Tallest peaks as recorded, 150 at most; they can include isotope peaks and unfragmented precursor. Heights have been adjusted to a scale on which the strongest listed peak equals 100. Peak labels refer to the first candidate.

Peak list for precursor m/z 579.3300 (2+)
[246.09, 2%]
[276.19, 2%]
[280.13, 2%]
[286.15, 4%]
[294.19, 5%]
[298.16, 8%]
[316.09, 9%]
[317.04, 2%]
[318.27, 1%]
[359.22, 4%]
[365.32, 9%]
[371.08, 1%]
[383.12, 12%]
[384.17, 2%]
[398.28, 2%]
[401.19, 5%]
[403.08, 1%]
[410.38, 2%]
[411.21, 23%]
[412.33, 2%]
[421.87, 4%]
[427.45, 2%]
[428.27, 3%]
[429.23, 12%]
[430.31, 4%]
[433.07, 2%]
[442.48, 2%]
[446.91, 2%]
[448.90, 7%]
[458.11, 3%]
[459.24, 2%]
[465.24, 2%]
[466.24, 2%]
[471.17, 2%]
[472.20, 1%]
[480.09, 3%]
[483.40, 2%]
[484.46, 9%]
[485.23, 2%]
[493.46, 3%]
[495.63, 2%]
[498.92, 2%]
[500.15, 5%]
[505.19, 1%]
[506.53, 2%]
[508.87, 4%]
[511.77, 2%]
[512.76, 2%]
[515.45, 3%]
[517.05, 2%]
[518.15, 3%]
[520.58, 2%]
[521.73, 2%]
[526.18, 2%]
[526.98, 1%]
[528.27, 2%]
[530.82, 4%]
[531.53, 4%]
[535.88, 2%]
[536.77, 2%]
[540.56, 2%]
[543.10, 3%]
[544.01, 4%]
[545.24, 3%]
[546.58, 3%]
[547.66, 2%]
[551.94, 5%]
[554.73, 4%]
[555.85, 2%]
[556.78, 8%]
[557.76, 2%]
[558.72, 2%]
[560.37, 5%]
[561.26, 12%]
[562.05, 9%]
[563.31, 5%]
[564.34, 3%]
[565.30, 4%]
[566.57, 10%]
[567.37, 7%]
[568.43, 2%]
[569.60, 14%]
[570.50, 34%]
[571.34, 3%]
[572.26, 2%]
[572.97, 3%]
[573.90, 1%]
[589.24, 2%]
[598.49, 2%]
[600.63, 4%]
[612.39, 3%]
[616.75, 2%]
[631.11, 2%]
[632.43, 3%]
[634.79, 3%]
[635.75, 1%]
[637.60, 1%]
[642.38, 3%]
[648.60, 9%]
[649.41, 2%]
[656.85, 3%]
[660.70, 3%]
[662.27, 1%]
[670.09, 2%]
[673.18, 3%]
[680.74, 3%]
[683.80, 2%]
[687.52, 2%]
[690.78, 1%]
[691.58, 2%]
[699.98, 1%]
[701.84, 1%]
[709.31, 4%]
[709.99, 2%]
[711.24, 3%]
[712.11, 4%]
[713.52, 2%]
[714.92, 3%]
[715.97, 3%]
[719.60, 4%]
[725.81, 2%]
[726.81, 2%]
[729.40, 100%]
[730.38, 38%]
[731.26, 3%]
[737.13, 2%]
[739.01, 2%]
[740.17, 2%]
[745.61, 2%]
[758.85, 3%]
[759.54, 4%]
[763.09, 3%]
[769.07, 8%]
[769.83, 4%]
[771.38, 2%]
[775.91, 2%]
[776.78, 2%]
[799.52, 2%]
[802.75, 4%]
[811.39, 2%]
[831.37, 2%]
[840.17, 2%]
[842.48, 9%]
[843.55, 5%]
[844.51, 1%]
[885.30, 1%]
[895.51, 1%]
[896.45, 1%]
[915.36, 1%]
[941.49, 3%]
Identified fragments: {"359.22": "y3 +IAR", "632.43": "y6 +SSV", "729.40": "y7 +P", "365.32": "y7++", "842.48": "y8 +L", "941.49": "y9 +V", "316.09": "b3 +ESV", "429.23": "b4 +L", "298.16": "b3-H2O", "411.21": "b4-H2O", "401.19": "a4", "570.50": "precursor-H2O++", "412.33": "b4-H2O isotope", "430.31": "b4 isotope", "730.38": "y7 isotope", "843.55": "y8 isotope"}
Peptide call: ESVLPSSVIAR
Estimated confidence: firm
Other candidates: -
Modified residues: none
Bonds covered: 5 of 10
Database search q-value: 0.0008
Protein match: transketolase (KP509_24G032100, A0A8T2RVS4)
Protein positions: 748-758
Protein's organism: Ceratopteris richardii
Neutral mass: 1156.645 Da
Stretches of unproven order: E1-S2, S6-V8, I9-R11

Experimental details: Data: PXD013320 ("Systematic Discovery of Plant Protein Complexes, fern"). Organism of origin: Ceratopteris richardii. Experimental condition: run type: fraction series; material: frond extract; extract: native extract, size exclusion chromatography. Protease used: trypsin. Acquisition instrument: Orbitrap Fusion. Low-resolution MS/MS; allow 0.5 m/z on fragment masses.